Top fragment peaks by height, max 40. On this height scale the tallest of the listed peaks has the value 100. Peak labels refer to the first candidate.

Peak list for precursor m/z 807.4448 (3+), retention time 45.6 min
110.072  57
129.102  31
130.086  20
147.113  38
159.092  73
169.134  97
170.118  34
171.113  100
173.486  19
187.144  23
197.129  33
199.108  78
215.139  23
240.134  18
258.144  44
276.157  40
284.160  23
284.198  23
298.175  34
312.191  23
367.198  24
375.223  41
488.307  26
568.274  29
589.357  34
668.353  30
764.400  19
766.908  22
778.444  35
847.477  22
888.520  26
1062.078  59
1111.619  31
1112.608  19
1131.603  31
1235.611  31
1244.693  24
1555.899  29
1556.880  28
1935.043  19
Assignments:
m/z 147.113: y1
m/z 276.157: y2
m/z 375.223: y3
m/z 488.307: y4
m/z 589.357: y5
m/z 888.520: y7
m/z 1131.603: y9
m/z 1244.693: y10
m/z 1555.899: y12
m/z 778.444: y12(2+)
m/z 1062.078: y17(2+)
m/z 1111.619: y18(2+)
m/z 199.108: b2
m/z 298.175: b3
m/z 766.908: b13(2+)
m/z 129.102: y1-H2O
m/z 130.086: y1-NH3
m/z 258.144: y2-H2O
m/z 367.198: b4-H2O
m/z 171.113: a2
m/z 169.134: int PV-CO
m/z 187.144: int IT-CO
m/z 197.129: int PV
m/z 215.139: int IT
m/z 284.160: int PVS
m/z 284.198: int PK(hib)-CO
m/z 312.191: int PK(hib)
m/z 110.072: imm(H)
m/z 159.092: imm(W)
Leading candidate: TPVSITEHPK(hib)INEWLTLVEK (80%)

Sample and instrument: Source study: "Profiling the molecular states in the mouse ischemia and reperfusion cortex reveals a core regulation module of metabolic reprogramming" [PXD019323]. The sample was taken from Mus musculus. Enzyme: trypsin. MS instrument: Q Exactive Plus | fragmentation: HCD.